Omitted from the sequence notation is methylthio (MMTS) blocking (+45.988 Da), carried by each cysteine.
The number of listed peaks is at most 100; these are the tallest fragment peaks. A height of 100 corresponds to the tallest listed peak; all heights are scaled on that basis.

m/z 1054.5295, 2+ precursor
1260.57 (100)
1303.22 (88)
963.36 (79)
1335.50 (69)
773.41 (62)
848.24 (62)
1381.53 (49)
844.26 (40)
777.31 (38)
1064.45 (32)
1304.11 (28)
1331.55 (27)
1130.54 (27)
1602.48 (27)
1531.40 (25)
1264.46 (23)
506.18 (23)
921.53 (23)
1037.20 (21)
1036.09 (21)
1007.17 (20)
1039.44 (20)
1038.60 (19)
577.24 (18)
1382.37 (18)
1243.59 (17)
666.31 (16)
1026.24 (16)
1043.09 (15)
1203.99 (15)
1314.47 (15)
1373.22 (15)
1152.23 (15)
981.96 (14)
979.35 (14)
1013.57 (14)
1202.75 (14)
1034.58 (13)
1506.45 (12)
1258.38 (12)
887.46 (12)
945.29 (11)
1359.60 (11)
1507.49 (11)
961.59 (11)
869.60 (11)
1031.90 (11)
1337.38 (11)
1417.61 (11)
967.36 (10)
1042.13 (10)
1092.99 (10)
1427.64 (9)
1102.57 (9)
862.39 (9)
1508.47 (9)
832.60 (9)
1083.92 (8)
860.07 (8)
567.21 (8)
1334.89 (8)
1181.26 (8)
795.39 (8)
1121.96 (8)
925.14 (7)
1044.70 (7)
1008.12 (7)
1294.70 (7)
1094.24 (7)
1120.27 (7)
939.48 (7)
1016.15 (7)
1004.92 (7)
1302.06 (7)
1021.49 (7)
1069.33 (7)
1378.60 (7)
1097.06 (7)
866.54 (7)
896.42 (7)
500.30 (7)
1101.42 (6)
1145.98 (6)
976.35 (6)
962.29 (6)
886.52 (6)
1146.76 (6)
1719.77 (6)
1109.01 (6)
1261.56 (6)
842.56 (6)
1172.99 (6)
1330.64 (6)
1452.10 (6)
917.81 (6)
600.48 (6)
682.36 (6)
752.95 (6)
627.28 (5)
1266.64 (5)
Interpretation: [-17.0265]-QAPGYGGYAPVGYAPVAPVYK, 99%
Modified residues: cyclisation to pyroglutamate on the N-terminus
Chemical formula: C102H142N22O27
Monoisotopic mass: 2107.0415 Da
Bond coverage: 11 of 20
Taxon: Bemisia tabaci
Measured neutral mass: 2107.044 Da
Matched peaks: 1260.57 y12 | 963.36 y19++ | 1335.50 b14 | 773.41 y7 | 848.24 b9 | 844.26 y8 | 777.31 b8 | 1064.45 y10 | 1331.55 y13 | 1264.46 b13 | 506.18 y4 | 577.24 y5 | 1243.59 y12-NH3 | 666.31 y13++ | 945.29 b10 | 1101.42 b12 | 886.52 y17++ | 1261.56 y12 iso1

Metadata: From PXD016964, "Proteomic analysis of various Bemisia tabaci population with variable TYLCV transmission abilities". The biological material was derived from Bemisia tabaci. Sample details: material: whole adult insects; medium: cotton seedlings. The proteins underwent trypsin digestion. Data acquired on LTQ Orbitrap Velos. Expect fragment mass errors of up to 0.5 m/z.